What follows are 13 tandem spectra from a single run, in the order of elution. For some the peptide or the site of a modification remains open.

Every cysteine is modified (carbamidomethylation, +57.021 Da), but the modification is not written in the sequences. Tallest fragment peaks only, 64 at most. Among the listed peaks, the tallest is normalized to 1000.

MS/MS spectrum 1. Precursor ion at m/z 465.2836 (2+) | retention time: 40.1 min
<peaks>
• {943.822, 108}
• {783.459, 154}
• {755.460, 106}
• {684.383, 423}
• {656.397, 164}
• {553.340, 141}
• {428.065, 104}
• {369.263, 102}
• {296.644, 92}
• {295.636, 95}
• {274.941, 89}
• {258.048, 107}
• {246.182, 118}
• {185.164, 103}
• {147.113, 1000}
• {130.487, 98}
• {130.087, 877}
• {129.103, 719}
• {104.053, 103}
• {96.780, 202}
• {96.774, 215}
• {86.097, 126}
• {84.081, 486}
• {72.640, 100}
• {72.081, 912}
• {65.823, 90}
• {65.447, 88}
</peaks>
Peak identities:
147.113,y1
246.182,y2
369.263,b3
553.340,b5
684.383,b6
783.459,b7
129.103,y1-H2O
130.087,y1-NH3
185.164,a2
656.397,a6
755.460,a7
72.081,V immonium
84.081,K-NH3 immonium
86.097,L/I immonium
104.053,M immonium
Peptide call: VIRPSMVK [95%]
Elemental formula: C41H76N12O10S
Source protein: Protein GrpE (grpE, P15874)

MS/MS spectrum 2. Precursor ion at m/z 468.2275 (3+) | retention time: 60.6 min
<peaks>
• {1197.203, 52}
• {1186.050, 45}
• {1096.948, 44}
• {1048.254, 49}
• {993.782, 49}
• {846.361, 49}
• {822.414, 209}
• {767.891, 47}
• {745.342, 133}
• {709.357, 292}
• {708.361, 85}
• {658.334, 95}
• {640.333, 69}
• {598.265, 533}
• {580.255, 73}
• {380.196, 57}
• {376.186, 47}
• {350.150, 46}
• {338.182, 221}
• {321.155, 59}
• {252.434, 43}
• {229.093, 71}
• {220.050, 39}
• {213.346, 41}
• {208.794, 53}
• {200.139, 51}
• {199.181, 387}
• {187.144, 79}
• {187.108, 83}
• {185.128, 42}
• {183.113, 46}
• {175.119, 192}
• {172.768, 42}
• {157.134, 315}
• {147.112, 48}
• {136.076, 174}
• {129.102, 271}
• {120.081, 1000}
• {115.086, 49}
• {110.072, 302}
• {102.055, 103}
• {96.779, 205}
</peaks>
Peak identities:
175.119,y1
338.182,y2
598.265,y4
185.128,b2
658.334,b6
321.155,y2-NH3
580.255,y4-H2O
640.333,b6-H2O
157.134,a2
102.055,E immonium
120.081,F immonium
136.076,Y immonium
Peptide call: ALKDETFEMYR [99%]
Elemental formula: C62H95N15O20S
Source protein: Cell wall-associated protease (wprA, P54423)

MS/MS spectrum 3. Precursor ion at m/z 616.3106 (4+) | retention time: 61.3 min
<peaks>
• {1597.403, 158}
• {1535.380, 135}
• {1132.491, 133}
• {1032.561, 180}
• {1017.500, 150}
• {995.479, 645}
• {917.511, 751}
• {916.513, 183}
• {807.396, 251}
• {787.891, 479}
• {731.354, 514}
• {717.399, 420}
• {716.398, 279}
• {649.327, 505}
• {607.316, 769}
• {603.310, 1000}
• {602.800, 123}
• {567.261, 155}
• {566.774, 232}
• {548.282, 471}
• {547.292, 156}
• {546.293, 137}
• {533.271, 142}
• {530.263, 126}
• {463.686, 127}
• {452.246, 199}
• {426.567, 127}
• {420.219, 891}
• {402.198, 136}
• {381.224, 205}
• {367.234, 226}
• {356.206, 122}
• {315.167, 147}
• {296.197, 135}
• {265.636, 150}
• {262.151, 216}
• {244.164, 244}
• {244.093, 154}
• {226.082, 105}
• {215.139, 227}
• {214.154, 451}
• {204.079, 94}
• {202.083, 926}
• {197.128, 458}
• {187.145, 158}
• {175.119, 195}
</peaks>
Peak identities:
175.119,y1
420.219,y4
548.282,y5
649.327,y6
807.396,y8
995.479,y10
566.774,y11^2
731.354,y14^2
787.891,y15^2
530.263,y5-H2O
265.636,y5-H2O^2
452.246,b5-NH3
214.154,a2
Peptide call: QIGLGSSSGTIDTIHSTSATQSTGR [90%]
Elemental formula: C99H168N32O41
Source protein: Flagellar basal-body rod protein FlgG (flgG, P23446)
Likely interfering peptide: SNISLIGPTGSGK/2 at m/z 615.84, with b2 202.083, b3 315.167, b4 402.198, y7 603.310, y8 716.398, y10 916.513

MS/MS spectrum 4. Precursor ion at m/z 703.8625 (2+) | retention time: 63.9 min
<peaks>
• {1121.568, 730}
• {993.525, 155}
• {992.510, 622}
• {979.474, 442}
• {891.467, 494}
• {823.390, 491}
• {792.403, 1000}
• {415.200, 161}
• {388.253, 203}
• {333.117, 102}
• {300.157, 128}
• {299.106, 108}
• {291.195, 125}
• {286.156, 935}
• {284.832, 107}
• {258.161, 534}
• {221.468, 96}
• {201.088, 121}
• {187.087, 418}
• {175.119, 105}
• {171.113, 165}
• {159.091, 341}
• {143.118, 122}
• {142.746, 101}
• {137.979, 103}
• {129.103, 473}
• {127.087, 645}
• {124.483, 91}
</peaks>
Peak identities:
388.253,y4
792.403,y8
891.467,y9
992.510,y10
1121.568,y11
286.156,b2
415.200,b3
129.103,y1-H2O
258.161,a2
143.118,int GI-CO
171.113,int GI
159.091,W immonium
Peptide call: VWETVSTSEGIAK [90%]
Elemental formula: C62H99N15O22
Source protein: Uncharacterized protein YndB (yndB, O31806)

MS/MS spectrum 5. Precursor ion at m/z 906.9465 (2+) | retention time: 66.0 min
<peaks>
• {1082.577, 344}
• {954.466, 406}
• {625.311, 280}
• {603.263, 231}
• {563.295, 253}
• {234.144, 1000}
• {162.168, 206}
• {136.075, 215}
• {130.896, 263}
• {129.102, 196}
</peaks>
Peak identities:
234.144,y2
625.311,y5
954.466,y8
1082.577,y9
603.263,b6
129.102,y1-H2O
136.075,Y immonium
Peptide call: ASTEDVQKLTDEYVSK [90%]
Elemental formula: C77H125N19O31
Source protein: Ribosome-recycling factor (frr, P81101)

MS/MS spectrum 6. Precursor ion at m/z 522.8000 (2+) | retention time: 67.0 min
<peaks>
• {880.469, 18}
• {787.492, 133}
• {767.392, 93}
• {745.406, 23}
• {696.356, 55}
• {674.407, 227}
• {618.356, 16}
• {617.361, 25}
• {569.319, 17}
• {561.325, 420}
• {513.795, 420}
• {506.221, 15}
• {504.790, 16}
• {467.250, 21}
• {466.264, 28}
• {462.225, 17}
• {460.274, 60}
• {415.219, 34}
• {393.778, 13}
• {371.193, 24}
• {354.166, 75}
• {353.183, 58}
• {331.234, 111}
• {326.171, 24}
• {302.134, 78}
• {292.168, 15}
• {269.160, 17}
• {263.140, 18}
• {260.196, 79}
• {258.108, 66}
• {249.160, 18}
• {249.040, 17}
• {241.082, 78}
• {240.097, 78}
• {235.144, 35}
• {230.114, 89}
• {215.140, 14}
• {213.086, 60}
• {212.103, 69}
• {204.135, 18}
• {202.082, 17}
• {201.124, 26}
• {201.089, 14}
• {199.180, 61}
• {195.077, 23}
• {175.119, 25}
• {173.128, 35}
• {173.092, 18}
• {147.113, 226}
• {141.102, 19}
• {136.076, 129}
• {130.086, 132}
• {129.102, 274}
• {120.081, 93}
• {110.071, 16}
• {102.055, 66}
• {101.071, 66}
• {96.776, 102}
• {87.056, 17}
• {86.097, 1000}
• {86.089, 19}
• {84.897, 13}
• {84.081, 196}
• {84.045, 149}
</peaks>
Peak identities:
147.113,y1
260.196,y2
331.234,y3
460.274,y4
561.325,y5
674.407,y6
787.492,y7
258.108,b2
371.193,b3
129.102,y1-H2O
130.086,y1-NH3
240.097,b2-H2O
241.082,b2-NH3
353.183,b3-H2O
354.166,b3-NH3
466.264,b4-H2O
467.250,b4-NH3
696.356,b6-H2O
767.392,b7-H2O
880.469,b8-H2O
101.071,a1
230.114,a2
513.795,prec-H2O^2
173.092,int EA-CO
201.089,int EA
215.140,int IT
302.134,int TEA
415.219,int ITEA
84.045,E-H2O immonium
84.081,K-NH3 immonium
86.097,L/I immonium
102.055,E immonium
Peptide call: QELITEALK [99%]
Elemental formula: C46H81N11O16

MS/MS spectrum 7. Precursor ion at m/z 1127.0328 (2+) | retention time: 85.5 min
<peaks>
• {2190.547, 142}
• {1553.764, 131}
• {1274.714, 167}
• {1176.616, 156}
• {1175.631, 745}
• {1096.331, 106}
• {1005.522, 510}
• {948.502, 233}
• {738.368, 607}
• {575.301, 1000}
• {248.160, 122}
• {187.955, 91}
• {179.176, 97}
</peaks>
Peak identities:
248.160,y2
575.301,y5
738.368,y6
948.502,y8
1005.522,y9
1175.631,y11
Peptide call: QAEEDGADYVGLGPIYPTETK [60%] or QAEEDGADYVGIGPIYPTETK [30%]
The sequence fits with Ile and with Leu.

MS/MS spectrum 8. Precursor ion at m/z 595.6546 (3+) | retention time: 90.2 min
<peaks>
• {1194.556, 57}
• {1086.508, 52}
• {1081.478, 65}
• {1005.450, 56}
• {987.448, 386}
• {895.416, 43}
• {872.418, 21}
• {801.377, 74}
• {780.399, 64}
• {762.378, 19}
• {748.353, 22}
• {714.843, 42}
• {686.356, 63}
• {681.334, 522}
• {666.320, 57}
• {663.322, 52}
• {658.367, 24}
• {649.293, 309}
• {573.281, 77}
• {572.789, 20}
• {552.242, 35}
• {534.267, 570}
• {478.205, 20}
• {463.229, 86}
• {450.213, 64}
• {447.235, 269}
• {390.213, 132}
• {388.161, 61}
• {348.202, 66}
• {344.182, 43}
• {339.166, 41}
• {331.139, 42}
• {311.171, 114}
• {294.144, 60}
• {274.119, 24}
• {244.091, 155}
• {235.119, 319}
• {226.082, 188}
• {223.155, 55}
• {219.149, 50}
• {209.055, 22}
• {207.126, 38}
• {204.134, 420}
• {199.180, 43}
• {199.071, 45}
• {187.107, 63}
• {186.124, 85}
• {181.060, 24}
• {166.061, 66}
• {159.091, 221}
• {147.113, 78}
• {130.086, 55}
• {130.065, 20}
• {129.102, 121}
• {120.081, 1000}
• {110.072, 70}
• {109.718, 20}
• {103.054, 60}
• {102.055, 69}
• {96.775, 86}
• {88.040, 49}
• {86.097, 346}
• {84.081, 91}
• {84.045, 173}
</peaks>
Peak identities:
147.113,y1
572.789,y10^2
129.102,y1-H2O
130.086,y1-NH3
1194.556,b11-H2O
199.180,a2
84.045,E-H2O immonium
84.081,K-NH3 immonium
86.097,L/I immonium
88.040,D immonium
102.055,E immonium
Peptide call: IITELAPEDDDLVLTK [60%] or other [40%]

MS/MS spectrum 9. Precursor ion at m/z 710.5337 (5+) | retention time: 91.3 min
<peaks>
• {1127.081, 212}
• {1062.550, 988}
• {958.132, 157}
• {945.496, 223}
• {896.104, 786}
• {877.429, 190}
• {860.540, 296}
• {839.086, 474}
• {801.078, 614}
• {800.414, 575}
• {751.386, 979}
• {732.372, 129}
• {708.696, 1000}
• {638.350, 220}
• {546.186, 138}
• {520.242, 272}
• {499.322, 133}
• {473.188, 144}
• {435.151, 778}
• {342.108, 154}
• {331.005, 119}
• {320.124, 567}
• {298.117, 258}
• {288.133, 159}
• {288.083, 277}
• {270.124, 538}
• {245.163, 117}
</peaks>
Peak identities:
860.540,y7
638.350,y10^2
945.496,y16^2
1062.550,y18^2
708.696,y18^3
732.372,y19^3
751.386,y20^3
800.414,y21^3
896.104,y24^3
958.132,y25^3
320.124,b3
435.151,b4
288.083,int GDD
473.188,int DDIE
Peptide call: GFDDIEWGDDFGAPHETAIAEHYDKPVFITR [90%]
Elemental formula: C162H226N40O51
Source protein: Asparagine--tRNA ligase (asnS, P39772)

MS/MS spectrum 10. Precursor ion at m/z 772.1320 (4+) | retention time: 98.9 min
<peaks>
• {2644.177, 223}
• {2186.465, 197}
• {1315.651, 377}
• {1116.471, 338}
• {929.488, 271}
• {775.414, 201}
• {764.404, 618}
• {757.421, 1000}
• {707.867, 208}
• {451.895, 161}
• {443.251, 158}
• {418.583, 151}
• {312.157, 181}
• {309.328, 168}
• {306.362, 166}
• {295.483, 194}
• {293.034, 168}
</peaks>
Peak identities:
757.421,y6
1315.651,y11
707.867,y12^2
764.404,y13^2
1116.471,b10
443.251,int IDTI
Peptide call: ALNQHMGCGFIDTILVNSEDIPDEIKR [60%] or other [40%]

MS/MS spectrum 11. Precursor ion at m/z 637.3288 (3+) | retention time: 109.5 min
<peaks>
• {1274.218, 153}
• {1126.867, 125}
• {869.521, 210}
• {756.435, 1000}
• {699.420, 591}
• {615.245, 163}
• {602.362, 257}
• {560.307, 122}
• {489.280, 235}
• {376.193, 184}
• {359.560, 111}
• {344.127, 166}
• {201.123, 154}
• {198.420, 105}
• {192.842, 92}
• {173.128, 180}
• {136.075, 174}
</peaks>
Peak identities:
376.193,y3
489.280,y4
602.362,y5
699.420,y6
756.435,y7
869.521,y8
615.245,b6
344.127,int DPM
Peptide call: VGDPMDPDTIIGPLINSR [90%]
Elemental formula: C82H136N22O28S
Source protein: Benzaldehyde dehydrogenase YfmT (yfmT, O06478)

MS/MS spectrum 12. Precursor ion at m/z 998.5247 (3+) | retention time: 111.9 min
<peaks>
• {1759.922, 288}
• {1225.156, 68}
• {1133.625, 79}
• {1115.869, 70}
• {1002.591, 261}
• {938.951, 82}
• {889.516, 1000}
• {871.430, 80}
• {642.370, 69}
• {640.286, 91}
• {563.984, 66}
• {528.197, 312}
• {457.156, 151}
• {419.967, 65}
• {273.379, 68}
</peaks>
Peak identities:
889.516,y8
1002.591,y9
1133.625,y10
1759.922,y16
1225.156,y22^2
457.156,b4-NH3
528.197,b5-NH3
640.286,b6-H2O
Peptide call: QTEDAIVYSVKPLTDAEMLPLSQVFAK [60%] or other [40%]

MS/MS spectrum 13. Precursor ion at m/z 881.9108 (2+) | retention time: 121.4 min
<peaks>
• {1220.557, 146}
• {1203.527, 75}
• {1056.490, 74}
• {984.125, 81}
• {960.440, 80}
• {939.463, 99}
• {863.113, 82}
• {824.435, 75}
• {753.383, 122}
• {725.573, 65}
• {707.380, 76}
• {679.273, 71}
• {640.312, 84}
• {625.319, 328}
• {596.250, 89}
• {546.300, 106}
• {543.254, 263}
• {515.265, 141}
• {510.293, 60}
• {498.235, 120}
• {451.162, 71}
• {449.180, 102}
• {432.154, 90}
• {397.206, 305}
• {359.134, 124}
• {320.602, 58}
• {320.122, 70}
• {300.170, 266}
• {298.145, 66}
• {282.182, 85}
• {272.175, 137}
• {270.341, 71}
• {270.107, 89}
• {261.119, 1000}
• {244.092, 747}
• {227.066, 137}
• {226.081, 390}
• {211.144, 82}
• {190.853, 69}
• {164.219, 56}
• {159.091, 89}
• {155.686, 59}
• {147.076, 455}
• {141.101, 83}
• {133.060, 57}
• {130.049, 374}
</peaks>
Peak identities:
147.076,y1
261.119,y2
449.180,y4
596.250,y5
1220.557,y11
300.170,b2
543.254,b5
640.312,b6
753.383,b7
824.435,b8
939.463,b9
130.049,y1-NH3
244.092,y2-NH3
432.154,y4-NH3
1203.527,y11-NH3
272.175,a2
211.144,int PL
282.182,int APL
320.122,int DFG
359.134,int WGD
397.206,int DAPL
451.162,int DFGM
510.293,int PLADL
625.319,int PLADLD
159.091,W immonium
Peptide call: LWGDAPLADLDFGMNQ [99%]
Elemental formula: C79H115N19O25S
Source protein: Ribosomal silencing factor RsfS (rsfS, P54457)

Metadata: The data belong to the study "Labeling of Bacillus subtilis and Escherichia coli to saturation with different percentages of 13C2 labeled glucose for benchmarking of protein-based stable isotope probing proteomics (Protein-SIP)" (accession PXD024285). Species listed for the study: Escherichia coli and Bacillus subtilis subsp. subtilis 6051-HGW. Cell pellets lysed in SDS/DTT buffer at 95 °C, FASP tryptic digestion; 400-800 ng peptides on C18 precolumn and 50 cm PepMap C18 column, 140 min gradient, Q Exactive Plus, MS1 resolution 70,000, data-dependent MS/MS. Sample conditions: strain: ATCC 6051; material: cells; medium: Bacillus minimal medium with glucose; treatment: glucose-2-13C labeling; dose: 0% 13C2 glucose (natural abundance). Digestion of the proteins employed trypsin. Acquired on Q Exactive Plus with HCD.